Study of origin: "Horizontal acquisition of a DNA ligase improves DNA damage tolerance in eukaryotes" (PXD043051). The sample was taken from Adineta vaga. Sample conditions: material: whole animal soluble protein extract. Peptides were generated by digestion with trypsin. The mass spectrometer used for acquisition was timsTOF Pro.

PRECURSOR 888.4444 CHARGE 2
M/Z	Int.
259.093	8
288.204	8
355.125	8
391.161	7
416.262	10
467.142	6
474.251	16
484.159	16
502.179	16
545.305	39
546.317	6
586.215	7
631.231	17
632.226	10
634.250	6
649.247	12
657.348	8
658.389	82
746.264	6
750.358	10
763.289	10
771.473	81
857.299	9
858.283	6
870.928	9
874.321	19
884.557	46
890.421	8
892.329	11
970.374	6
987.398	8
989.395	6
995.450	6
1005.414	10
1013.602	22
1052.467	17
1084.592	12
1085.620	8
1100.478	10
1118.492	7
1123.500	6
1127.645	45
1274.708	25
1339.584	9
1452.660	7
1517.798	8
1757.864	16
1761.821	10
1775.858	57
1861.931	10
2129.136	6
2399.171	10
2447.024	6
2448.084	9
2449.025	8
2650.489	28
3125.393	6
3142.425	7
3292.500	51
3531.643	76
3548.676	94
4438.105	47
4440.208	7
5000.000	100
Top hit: EENEFNEIILEQLR (confidence 99%)
Modified residues: none; Chemical formula: C77H122N20O28; Theoretical neutral mass: 1774.8737 Da; Mass error: +0.3 ppm; Matched intensity: 41%; Cleavages seen: 10 of 13; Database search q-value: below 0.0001; Precursor neutral mass: 1774.874 Da
Matched peaks:
259.093	b2+
288.204	y2+
355.125	b3-H2O+
391.161	int NEF
416.262	y3+
502.179	b4+
545.305	y4+
631.231	b5-H2O+
632.226	b5-NH3+
649.247	b5+
658.389	y5+
746.264	b6-NH3+
763.289	b6+
771.473	y6+
874.321	b7-H2O+
884.557	y7+
892.329	b7+
987.398	b8-H2O+
1005.414	b8+
1013.602	y8+
1118.492	b9+
1127.645	y9+
1274.708	y10+
1517.798	y12+